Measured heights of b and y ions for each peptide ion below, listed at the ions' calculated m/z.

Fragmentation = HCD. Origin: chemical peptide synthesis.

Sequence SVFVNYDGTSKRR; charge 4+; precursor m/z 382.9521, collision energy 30
-----
    175.119 | 220 <y1>
    187.108 | 170 <b2>
    273.677 | 30 <y4++>
    324.201 | 40 <y5++>
    334.176 | 200 <b3>
    352.712 | 999 <y6++>
    410.225 | 450 <y7++>
    433.245 | 40 <b4>
    481.256 | 110 <y12+++>
    491.757 | 170 <y8++>
    546.347 | 10 <y4>
    547.287 | 10 <b5>
    548.778 | 310 <y9++>
    598.313 | 80 <y10++>
-----

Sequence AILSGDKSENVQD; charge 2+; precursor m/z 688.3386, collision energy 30
-----
    134.045 | 80 <y1>
    185.128 | 999 <b2>
    262.103 | 729 <y2>
    298.213 | 310 <b3>
    361.172 | 60 <y3>
    385.245 | 110 <b4>
    508.256 | 160 <b10++>
    557.293 | 30 <b6>
    557.791 | 90 <b11++>
    604.257 | 40 <y5>
    685.388 | 40 <b7>
    819.384 | 50 <y7>
    901.463 | 160 <b9>
    934.411 | 50 <y8>
    991.433 | 210 <y9>
    1015.505 | 569 <b10>
    1078.465 | 500 <y10>
    1114.574 | 460 <b11>
    1191.549 | 360 <y11>
-----

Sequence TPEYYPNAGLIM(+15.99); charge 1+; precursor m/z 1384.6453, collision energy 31
-----
    166.053 | 110 <y1>
    199.108 | 100 <b2>
    279.137 | 230 <y2>
    328.150 | 180 <b3>
    392.221 | 40 <y3>
    449.243 | 60 <y4>
    491.214 | 320 <b4>
    520.280 | 110 <y5>
    634.323 | 30 <y6>
    654.277 | 320 <b5>
    731.376 | 999 <y7>
    865.373 | 60 <b7>
    894.439 | 140 <y8>
    936.410 | 90 <b8>
    993.431 | 50 <b9>
    1106.515 | 130 <b10>
    1219.599 | 70 <b11>
-----

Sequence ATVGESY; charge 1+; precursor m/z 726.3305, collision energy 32
-----
    173.092 | 320 <b2>
    182.081 | 460 <y1>
    269.113 | 999 <y2>
    329.182 | 290 <b4>
    458.225 | 80 <b5>
    554.246 | 80 <y5>
-----

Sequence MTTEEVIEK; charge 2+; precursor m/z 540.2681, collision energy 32
-----
    147.113 | 270 <y1>
    233.095 | 450 <b2>
    276.155 | 310 <y2>
    334.143 | 10 <b3>
    389.239 | 430 <y3>
    424.224 | 50 <y7++>
    463.186 | 10 <b4>
    474.748 | 20 <y8++>
    488.308 | 220 <y4>
    592.228 | 30 <b5>
    617.350 | 310 <y5>
    746.393 | 330 <y6>
    847.441 | 999 <y7>
    948.488 | 559 <y8>
-----

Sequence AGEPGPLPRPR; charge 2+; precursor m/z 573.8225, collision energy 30
-----
    129.066 | 30 <b2>
    175.119 | 50 <y1>
    258.108 | 30 <b3>
    272.172 | 40 <y2>
    368.235 | 50 <y6++>
    412.183 | 10 <b5>
    445.272 | 999 <y8++>
    509.793 | 30 <y9++>
    525.326 | 60 <y4>
    538.304 | 30 <y10++>
    735.462 | 30 <y6>
    875.473 | 20 <b9>
    889.537 | 40 <y8>
    972.526 | 10 <b10>
-----

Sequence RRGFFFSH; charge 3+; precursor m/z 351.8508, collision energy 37
-----
    156.077 | 999 <y1>
    157.108 | 70 <b2++>
    185.619 | 100 <b3++>
    243.109 | 180 <y2>
    259.153 | 170 <b4++>
    332.688 | 210 <b5++>
    370.231 | 10 <b3>
    390.177 | 50 <y3>
    406.222 | 60 <b6++>
    449.738 | 20 <b7++>
    517.299 | 80 <b4>
    664.368 | 120 <b5>
    811.436 | 40 <b6>
-----

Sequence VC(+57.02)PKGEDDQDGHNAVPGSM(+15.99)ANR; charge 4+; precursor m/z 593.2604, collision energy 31
-----
    175.119 | 30 <y1>
    254.121 | 10 <y4++>
    260.106 | 360 <b2>
    289.162 | 30 <y2>
    297.637 | 30 <y5++>
    360.199 | 110 <y3>
    374.674 | 999 <y7++>
    446.851 | 10 <b12+++>
    484.865 | 140 <b13+++>
    507.234 | 60 <y4>
    508.544 | 210 <b14+++>
    585.278 | 10 <y11++>
    594.266 | 90 <y5>
    610.255 | 10 <y17+++>
    651.288 | 200 <y6>
    669.773 | 80 <b12++>
    671.302 | 30 <y13++>
    704.312 | 70 <y20+++>
    726.794 | 280 <b13++>
    748.341 | 899 <y7>
    757.655 | 20 <y21+++>
    762.313 | 859 <b14++>
    786.345 | 20 <b7>
    811.847 | 280 <b15++>
    847.409 | 20 <y8>
    888.884 | 10 <b17++>
    901.372 | 30 <b8>
    943.390 | 20 <y18++>
-----

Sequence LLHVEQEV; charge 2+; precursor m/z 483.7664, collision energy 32
-----
    118.086 | 639 <y1>
    227.175 | 50 <b2>
    247.129 | 40 <y2>
    296.676 | 50 <b5++>
    360.706 | 90 <b6++>
    364.234 | 999 <b3>
    425.227 | 20 <b7++>
    463.303 | 420 <b4>
    592.345 | 539 <b5>
    720.404 | 480 <b6>
    740.357 | 10 <y6>
    849.446 | 280 <b7>
-----